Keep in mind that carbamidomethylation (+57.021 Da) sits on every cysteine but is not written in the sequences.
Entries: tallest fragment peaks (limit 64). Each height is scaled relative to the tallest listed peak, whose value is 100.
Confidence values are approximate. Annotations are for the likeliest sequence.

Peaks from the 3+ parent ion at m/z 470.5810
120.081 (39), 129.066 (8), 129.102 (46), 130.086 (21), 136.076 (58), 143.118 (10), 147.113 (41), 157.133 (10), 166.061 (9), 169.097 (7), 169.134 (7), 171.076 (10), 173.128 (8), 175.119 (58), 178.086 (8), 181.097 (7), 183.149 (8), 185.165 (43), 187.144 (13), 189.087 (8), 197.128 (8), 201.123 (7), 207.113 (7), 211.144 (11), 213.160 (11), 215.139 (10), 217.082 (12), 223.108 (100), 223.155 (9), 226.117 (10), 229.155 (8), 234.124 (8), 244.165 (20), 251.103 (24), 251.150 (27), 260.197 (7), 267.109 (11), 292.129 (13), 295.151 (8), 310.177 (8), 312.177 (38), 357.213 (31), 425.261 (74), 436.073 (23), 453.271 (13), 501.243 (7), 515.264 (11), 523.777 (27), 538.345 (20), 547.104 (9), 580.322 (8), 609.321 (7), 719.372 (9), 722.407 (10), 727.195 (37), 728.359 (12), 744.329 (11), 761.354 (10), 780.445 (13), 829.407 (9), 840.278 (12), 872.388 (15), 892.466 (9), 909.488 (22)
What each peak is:
| m/z | ion |
|---|---|
| 175.119 | y(1) +R |
| 312.177 | y(2) +H |
| 425.261 | y(3) +I |
| 538.345 | y(4) +I |
| 780.445 | y(6) +NQ |
| 909.488 | y(7) +E |
| 523.777 | y(8)^2 +H |
| 580.322 | y(9)^2 +L |
| 251.103 | b(2) +SY |
| 501.243 | b(4) +LH |
| 744.329 | b(6) +EN |
| 872.388 | b(7) +Q |
| 295.151 | y(2)-17 |
| 892.466 | y(7)-17 |
| 515.264 | y(8)-17^2 |
| 223.108 | a(2) |
| 223.155 | internal LH-28 |
| 251.150 | internal LH |
| 267.109 | internal HE |
| 136.076 | Imm-Y |
Candidate sequences:
1. SYLHENQIIHR, 99%
Chemical formula: C62H96N20O18 | Calculated monoisotopic mass: 1408.7211 Da | Species: Homo sapiens | Neutral mass: 1408.721 Da | Peptide ends: one end was not made by the enzyme

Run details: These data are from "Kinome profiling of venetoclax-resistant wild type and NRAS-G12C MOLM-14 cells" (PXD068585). The sample is from Homo sapiens. The sample: strain: MOLM-14; material: cells; genotype: NRAS G12C; extract: multiplexed kinase inhibitor bead enrichment. Digest: trypsin. For these measurements the instrument was Q Exactive HF and fragmentation was done by HCD.